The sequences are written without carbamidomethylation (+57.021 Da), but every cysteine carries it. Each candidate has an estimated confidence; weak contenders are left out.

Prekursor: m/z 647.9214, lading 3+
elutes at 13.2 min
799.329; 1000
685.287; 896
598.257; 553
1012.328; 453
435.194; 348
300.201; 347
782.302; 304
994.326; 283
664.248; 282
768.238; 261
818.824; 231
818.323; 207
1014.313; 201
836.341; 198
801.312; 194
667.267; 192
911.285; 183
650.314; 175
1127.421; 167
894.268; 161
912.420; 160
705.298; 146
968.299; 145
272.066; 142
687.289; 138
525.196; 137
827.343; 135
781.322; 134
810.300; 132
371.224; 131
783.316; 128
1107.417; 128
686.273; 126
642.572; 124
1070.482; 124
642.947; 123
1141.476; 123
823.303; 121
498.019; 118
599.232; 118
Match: ECDQDHSGTLNSYEMR
Confidence: 99%
Modified residues: only the fixed ones; Formula: C76H116N24O32S2; Theoretical neutral mass: 1940.7629 Da; Precursor error: -10.6 ppm; Cleavages seen: 7 of 15; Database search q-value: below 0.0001; Neutral mass: 1940.742 Da; Stretches of unproven order: E1-Q4, D5-S7, G8-T9, E14-R16
What each peak is: 435.194 = y3, 598.257 = y4, 685.287 = y5, 799.329 = y6, 912.420 = y7, 1070.482 = y9, 705.298 = y12++, 667.267 = y5-H2O, 781.322 = y6-H2O, 782.302 = y6-NH3, 818.323 = y14-NH3++, 272.066 = b2-H2O, 911.285 = b8-H2O, 1012.328 = b9-H2O, 664.248 = b12-NH3++, 810.300 = b14-NH3++, 818.824 = y14-NH3++ 13C

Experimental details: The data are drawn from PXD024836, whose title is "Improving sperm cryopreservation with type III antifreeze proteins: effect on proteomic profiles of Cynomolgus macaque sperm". The enzyme used for digestion was trypsin. Acquisition was done on timsTOF Pro.